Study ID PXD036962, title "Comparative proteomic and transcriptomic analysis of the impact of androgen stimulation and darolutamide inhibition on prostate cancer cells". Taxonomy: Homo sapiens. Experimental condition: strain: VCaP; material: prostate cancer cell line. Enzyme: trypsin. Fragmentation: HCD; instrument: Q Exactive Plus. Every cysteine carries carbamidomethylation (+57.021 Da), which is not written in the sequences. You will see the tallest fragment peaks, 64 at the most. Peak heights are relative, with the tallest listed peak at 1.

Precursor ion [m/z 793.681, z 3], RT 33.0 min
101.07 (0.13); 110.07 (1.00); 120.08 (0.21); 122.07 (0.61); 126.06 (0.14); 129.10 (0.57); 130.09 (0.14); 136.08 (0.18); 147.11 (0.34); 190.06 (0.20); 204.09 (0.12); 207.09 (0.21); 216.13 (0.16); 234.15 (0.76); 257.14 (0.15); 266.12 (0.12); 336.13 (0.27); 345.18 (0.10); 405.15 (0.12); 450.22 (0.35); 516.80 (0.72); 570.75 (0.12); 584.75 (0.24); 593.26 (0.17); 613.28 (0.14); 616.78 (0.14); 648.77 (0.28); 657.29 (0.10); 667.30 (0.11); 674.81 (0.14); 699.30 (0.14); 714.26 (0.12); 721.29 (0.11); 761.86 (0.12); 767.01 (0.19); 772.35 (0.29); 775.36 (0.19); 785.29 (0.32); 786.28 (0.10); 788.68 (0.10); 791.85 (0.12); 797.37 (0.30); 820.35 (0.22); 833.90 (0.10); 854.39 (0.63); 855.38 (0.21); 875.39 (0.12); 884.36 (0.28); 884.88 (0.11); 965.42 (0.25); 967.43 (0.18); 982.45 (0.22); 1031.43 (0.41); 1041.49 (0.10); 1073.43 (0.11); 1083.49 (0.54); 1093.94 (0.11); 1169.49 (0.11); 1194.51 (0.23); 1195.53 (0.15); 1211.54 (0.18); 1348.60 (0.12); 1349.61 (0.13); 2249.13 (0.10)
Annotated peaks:
mz,ion
147.11,y1 +K
234.15,y2 +S
450.22,y4 +SE
613.28,y5 +Y
797.37,y7 +PS
854.39,y8 +G
982.45,y9 +Q
1083.49,y10 +T
1211.54,y11 +Q
1348.60,y12 +H
674.81,y12^2+
714.26,b7
785.29,b8 +A
884.36,b9 +V
1031.43,b10 +F
584.75,b11^2+ +H
648.77,b12^2+ +Q
699.30,b13^2+ +T
791.85,b15^2+ +QG
965.42,b18^2+ +PSY
1073.43,b20^2+ +SE
129.10,y1-H2O
130.09,y1-NH3
216.13,y2-H2O
345.18,y3-H2O
1194.51,y11-NH3
266.12,internal HQ
101.07,immonium Q
110.07,immonium H
120.08,immonium F
136.08,immonium Y
1349.61,y12 isotope
Putative peptide: HGES[Formyl]GSMAVFHQTQGPSYSESK
Reliability: 0.25
Also possible: HGESGS[Formyl]MAVFHQTQGPSYSESK (confidence 0.25); [Formyl]-HGESGSMAVFHQTQGPSYSESK (confidence 0.15)
Positional isomers that this scan does not fully resolve.